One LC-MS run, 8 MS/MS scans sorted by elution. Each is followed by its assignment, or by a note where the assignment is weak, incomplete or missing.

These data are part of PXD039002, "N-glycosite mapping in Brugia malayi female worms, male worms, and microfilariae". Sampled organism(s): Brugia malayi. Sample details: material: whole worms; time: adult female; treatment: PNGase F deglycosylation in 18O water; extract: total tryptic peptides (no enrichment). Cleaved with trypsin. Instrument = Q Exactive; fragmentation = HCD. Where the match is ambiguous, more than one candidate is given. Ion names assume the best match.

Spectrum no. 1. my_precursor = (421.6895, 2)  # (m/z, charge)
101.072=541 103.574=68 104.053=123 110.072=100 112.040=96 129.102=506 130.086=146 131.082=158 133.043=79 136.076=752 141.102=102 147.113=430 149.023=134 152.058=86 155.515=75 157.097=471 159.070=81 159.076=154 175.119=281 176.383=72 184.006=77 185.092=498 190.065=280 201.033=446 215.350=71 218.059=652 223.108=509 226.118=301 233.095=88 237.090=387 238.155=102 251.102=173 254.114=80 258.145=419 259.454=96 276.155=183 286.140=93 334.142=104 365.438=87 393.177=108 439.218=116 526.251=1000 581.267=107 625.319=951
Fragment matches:
  147.113 y(1)
  276.155 y(2)
  439.218 y(3)
  526.251 y(4)
  625.319 y(5)
  393.177 y(6)(2+)
  218.059 b(2)
  129.102 y(1)-H2O
  130.086 y(1)-NH3
  258.145 y(2)-H2O
  190.065 a(2)
  223.108 internal-SY-CO
  251.102 internal-SY
  133.043 imm C(cam)
  136.076 imm Y
Top candidate: GC(cam)VSYEK
Conf.: 99%

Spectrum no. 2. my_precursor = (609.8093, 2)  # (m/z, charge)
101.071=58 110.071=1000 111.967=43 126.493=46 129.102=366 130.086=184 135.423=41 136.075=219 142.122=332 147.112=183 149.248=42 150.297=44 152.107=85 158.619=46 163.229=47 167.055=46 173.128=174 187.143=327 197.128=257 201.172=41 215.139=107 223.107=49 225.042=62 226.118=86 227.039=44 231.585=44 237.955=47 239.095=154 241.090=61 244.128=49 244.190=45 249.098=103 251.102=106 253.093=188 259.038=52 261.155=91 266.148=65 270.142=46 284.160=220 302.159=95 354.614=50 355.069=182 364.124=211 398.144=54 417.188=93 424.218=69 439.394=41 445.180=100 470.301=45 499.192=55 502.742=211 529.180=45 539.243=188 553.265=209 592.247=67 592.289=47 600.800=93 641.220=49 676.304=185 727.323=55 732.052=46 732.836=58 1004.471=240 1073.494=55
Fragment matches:
  147.112 y(1)
  261.155 y(2)
  424.218 y(3)
  539.243 y(4)
  676.304 y(5)
  1004.471 y(8)
  502.742 y(8)(2+)
  553.265 y(9)(2+)
  215.139 b(2)
  129.102 y(1)-H2O
  130.086 y(1)-NH3
  244.128 y(2)-NH3
  197.128 b(2)-H2O
  284.160 b(3)-H2O
  187.143 a(2)
  600.800 prec-H2O(2+)
  253.093 internal-HD
  101.071 imm Q
  110.071 imm H
  136.075 imm Y
Top candidate: LTSLQHDYNK
Conf.: 99%

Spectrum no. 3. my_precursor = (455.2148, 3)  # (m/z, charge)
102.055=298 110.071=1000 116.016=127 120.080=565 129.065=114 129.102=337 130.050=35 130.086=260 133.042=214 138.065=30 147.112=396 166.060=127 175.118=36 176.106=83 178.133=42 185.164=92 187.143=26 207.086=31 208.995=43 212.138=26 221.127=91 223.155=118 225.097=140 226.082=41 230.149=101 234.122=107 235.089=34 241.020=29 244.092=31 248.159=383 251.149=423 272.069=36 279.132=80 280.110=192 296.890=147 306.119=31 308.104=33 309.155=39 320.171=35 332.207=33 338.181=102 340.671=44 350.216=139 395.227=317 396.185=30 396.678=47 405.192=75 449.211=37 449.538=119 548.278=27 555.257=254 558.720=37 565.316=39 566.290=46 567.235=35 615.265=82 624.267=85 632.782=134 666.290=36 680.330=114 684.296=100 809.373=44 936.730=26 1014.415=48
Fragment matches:
  147.112 y(1)
  248.159 y(2)
  395.227 y(3)
  555.257 y(4)
  684.296 y(5)
  1014.415 y(8)
  632.782 y(10)(2+)
  350.216 b(3)
  566.290 b(5)
  680.330 b(6)
  340.671 b(6)(2+)
  809.373 b(7)
  405.192 b(7)(2+)
  129.102 y(1)-H2O
  130.086 y(1)-NH3
  230.149 y(2)-H2O
  666.290 y(5)-H2O
  567.235 y(9)-H2O(2+)
  624.267 y(10)-NH3(2+)
  332.207 b(3)-H2O
  548.278 b(5)-H2O
  396.185 b(7)-H2O(2+)
  396.678 b(7)-NH3(2+)
  185.164 a(2)
  449.211 prec-H2O(3+)
  449.538 prec-NH3(3+)
  207.086 internal-HS-H2O
  223.155 internal-LH-CO
  225.097 internal-HS
  226.082 internal-EN-H2O
  244.092 internal-EN
  251.149 internal-LH
  280.110 internal-C(cam)F-CO
  308.104 internal-C(cam)F
  320.171 internal-LHS-H2O
  338.181 internal-LHS
  102.055 imm E
  110.071 imm H
  120.080 imm F
  133.042 imm C(cam)
Top candidate: VLHSENEC(cam)FTK
Conf.: 99%

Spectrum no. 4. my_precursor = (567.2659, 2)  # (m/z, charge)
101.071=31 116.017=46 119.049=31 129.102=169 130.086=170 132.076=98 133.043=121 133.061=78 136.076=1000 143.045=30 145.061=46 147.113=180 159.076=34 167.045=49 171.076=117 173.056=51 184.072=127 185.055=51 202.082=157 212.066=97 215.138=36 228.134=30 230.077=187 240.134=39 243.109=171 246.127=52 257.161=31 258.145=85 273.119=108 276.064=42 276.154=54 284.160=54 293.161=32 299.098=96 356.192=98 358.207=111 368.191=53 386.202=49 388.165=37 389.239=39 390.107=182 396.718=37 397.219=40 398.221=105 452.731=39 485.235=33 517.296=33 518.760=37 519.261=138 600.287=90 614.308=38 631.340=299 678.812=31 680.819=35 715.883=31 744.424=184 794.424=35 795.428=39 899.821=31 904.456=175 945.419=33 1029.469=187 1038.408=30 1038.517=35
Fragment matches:
  147.113 y(1)
  276.154 y(2)
  389.239 y(3)
  517.296 y(4)
  631.340 y(5)
  744.424 y(6)
  904.456 y(7)
  452.731 y(7)(2+)
  230.077 b(2)
  390.107 b(3)
  129.102 y(1)-H2O
  130.086 y(1)-NH3
  258.145 y(2)-H2O
  614.308 y(5)-NH3
  212.066 b(2)-H2O
  202.082 a(2)
  356.192 internal-INQ
  388.165 internal-C(cam)IN
  485.235 internal-NQLE
  101.071 imm Q
  133.043 imm C(cam)
Top candidate: NDC(cam)INQLEK
Conf.: 99%

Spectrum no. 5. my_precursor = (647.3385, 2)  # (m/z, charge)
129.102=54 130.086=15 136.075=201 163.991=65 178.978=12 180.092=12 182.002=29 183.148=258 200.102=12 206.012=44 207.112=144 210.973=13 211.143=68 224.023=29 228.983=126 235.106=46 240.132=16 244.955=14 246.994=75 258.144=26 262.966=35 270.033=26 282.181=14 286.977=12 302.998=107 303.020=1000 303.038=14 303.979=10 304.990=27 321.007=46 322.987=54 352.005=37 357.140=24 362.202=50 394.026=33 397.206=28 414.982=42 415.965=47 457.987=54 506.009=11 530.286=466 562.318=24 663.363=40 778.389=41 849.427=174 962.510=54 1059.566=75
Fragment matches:
  362.202 y(3)
  562.318 y(5)
  663.363 y(6)
  778.389 y(7)
  849.427 y(8)
  962.510 y(9)
  1059.566 y(10)
  530.286 y(10)(2+)
  235.106 b(2)
  129.102 y(1)-H2O
  130.086 y(1)-NH3
  258.144 y(2)-NH3
  207.112 a(2)
  282.181 internal-PIA
  397.206 internal-PIAD
  136.075 imm Y
Top candidate: AYPIADTSLSQK
Conf.: 99%

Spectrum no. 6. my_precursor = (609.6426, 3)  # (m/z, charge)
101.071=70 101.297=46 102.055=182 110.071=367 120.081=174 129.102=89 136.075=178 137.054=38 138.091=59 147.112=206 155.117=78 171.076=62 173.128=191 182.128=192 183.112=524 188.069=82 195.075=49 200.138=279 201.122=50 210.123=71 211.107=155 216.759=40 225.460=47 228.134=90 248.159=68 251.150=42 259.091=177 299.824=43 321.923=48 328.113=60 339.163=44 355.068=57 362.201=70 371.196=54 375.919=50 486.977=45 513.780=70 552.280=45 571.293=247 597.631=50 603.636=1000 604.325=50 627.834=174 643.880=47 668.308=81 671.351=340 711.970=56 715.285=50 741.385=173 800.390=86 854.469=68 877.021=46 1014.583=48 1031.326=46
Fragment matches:
  147.112 y(1)
  248.159 y(2)
  362.201 y(3)
  604.325 y(5)
  741.385 y(6)
  371.196 y(6)(2+)
  854.469 y(7)
  513.780 y(9)(2+)
  571.293 y(10)(2+)
  627.834 y(11)(2+)
  671.351 y(12)(2+)
  800.390 y(14)(2+)
  228.134 b(2)
  129.102 y(1)-H2O
  210.123 b(2)-H2O
  211.107 b(2)-NH3
  339.163 b(3)-H2O
  668.308 b(12)-NH3(2+)
  101.071 a(1)
  200.138 a(2)
  603.636 prec-H2O(3+)
  173.128 internal-SI-CO
  183.112 internal-SI-H2O
  201.122 internal-SI
  251.150 internal-LH
  259.091 internal-EE
  102.055 imm E
  110.071 imm H
Top candidate: QVEESIDTALHEINTK
Conf.: 99%

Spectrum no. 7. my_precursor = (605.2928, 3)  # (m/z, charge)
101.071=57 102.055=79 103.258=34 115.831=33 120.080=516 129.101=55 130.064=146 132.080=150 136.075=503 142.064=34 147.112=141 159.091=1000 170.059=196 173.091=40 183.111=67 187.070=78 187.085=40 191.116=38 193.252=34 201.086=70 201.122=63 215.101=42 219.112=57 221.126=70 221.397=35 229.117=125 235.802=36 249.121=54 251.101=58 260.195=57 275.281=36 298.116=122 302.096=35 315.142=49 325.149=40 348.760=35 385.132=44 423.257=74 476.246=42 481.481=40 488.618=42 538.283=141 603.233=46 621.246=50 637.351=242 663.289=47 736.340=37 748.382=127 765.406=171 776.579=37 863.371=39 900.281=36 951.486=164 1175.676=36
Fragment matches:
  147.112 y(1)
  260.195 y(2)
  423.257 y(3)
  538.283 y(4)
  637.351 y(5)
  765.406 y(6)
  951.486 y(7)
  476.246 y(7)(2+)
  229.117 b(2)
  663.289 b(6)
  863.371 b(8)
  129.101 y(1)-H2O
  748.382 y(6)-NH3
  201.122 a(2)
  173.091 internal-AE-CO
  187.070 internal-DA
  191.116 internal-FA-CO
  201.086 internal-AE
  215.101 internal-VD
  219.112 internal-FA
  221.126 internal-TF-CO
  249.121 internal-TF
  302.096 internal-DAD
  315.142 internal-WQ
  101.071 imm Q
  102.055 imm E
  120.080 imm F
  136.075 imm Y
  159.091 imm W
Top candidate: IDADTFAEWQVDYLK
Conf.: 99%

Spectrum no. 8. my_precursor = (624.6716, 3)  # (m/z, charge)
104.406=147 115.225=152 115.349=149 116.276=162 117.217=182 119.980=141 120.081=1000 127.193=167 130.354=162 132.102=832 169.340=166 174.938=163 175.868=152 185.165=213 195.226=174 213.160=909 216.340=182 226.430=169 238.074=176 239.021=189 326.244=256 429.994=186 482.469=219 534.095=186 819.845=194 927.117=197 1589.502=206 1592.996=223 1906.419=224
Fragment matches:
  132.102 y(1)
  213.160 b(2)
  326.244 b(3)
  185.165 a(2)
  120.081 imm F
Top candidate: IVLPSDEELQNFEIII
Conf.: 60%